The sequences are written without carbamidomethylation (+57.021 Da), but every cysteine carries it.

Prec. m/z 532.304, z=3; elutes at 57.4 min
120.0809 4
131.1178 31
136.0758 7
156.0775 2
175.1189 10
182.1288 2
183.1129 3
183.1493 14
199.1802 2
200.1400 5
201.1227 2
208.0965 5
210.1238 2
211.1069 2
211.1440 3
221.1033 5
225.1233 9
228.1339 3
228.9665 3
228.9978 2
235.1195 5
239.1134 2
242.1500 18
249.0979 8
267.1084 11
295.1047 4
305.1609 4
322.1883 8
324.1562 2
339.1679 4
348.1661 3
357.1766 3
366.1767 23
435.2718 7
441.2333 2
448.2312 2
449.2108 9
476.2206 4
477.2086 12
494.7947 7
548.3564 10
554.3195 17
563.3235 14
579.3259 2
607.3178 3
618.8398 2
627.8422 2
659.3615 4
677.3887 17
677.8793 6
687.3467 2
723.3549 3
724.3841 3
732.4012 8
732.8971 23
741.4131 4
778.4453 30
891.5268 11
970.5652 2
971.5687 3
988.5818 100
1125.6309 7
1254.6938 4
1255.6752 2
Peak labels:
- 175.1189: y1
- 322.1883: y2
- 435.2718: y3
- 548.3564: y4
- 891.5268: y7
- 988.5818: y8
- 494.7947: y8 2+
- 1125.6309: y9
- 563.3235: y9 2+
- 1254.6938: y10
- 627.8422: y10 2+
- 677.3887: y11 2+
- 741.4131: y12 2+
- 242.1500: b2
- 607.3178: b5
- 305.1609: y2-NH3
- 970.5652: y8-H2O
- 971.5687: y8-NH3
- 554.3195: y9-H2O 2+
- 618.8398: y10-H2O 2+
- 732.4012: y12-H2O 2+
- 732.8971: y12-NH3 2+
- 225.1233: b2-NH3
- 687.3467: b6-NH3
- 579.3259: a5
- 183.1129: internal-VT-H2O
- 200.1400: internal-QV-CO
- 201.1227: internal-VT
- 228.1339: internal-QV
- 235.1195: internal-HP
- 239.1134: internal-EH-CO
- 249.0979: internal-EH-H2O
- 267.1084: internal-EH
- 339.1679: internal-QVE-H2O
- 348.1661: internal-VEH-H2O
- 357.1766: internal-QVE
- 366.1767: internal-VEH
- 441.2333: internal-PVTE(me)
- 120.0809: immonium F
Leading candidate: LQVEHPVTE(me)LIFR, probability 0.25
Observed mass: 1593.890 Da

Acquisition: Sample conditions: organism: Metallosphaera javensis; material: whole cells; treatment: none (host monoculture). Proteolytic enzyme: trypsin. The peptide ions were fragmented by HCD; the mass spectrometer was Orbitrap Exploris 480.